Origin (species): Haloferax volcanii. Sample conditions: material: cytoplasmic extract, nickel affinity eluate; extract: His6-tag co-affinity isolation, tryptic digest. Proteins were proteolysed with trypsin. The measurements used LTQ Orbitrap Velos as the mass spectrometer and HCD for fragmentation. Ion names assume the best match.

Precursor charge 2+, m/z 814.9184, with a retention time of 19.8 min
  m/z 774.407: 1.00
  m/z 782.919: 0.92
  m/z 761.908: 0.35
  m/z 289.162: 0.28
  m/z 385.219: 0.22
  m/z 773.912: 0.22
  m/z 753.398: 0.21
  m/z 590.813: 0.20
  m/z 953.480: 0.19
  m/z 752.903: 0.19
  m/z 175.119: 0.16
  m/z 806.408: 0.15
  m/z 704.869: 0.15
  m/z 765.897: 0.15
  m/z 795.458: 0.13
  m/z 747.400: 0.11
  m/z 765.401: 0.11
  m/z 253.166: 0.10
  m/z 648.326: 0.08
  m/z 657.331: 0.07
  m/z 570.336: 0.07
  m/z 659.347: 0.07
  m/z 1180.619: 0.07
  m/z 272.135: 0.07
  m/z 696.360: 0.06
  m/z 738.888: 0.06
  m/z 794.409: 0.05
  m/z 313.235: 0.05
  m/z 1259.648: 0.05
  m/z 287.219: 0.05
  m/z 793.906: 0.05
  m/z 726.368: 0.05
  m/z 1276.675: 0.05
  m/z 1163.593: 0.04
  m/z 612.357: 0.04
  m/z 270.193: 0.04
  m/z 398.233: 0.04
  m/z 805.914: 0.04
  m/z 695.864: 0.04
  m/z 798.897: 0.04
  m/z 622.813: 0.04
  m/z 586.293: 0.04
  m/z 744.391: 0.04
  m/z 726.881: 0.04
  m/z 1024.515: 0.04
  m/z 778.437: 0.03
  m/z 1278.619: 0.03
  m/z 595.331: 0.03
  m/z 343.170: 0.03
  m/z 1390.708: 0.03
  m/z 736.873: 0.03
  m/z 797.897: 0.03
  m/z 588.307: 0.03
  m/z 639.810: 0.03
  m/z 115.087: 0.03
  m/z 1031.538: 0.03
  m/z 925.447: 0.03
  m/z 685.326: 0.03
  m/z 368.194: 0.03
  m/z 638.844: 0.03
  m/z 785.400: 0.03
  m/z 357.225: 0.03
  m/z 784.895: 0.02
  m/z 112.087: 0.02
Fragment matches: [(175.119, "y(1) +R"), (289.162, "y(2) +N"), (588.307, "y(5) +AVE"), (659.347, "y(6) +A"), (622.813, "y(11) 2+"), (270.193, "b(2) +LR"), (385.219, "b(3) +D"), (612.357, "b(5) +AR"), (272.135, "y(2)-NH3"), (953.480, "y(9)-CH4SO"), (1180.619, "y(11)-CH4SO"), (590.813, "y(11)-CH4SO 2+"), (253.166, "b(2)-NH3"), (368.194, "b(3)-NH3"), (595.331, "b(5)-NH3"), (1276.675, "b(12)-CH4SO"), (357.225, "a(3)"), (782.919, "parent-CH4SO 2+"), (805.914, "parent-H2O 2+"), (806.408, "parent-NH3 2+"), (343.170, "int. RDA"), (112.087, "immonium R-NH3")]
Proposed sequence: LRDARPNM[+15.9949]AAVENR
Estimated probability: 99%
Modified residues: oxidation on M8 | Molecular formula: C65H113N25O22S | Monoisotopic mass: 1627.8213 Da | Mass error: +0.6 ppm | Matched intensity: 42% | Protein match: NUDIX domain-containing protein (JK351_12485, A0A8T5C3S2) | Residues: 175-188 | Protein's organism: Haloferax volcanii | Order not shown by the fragments: L1-R2, A4-R5, P6-M8, A10-E12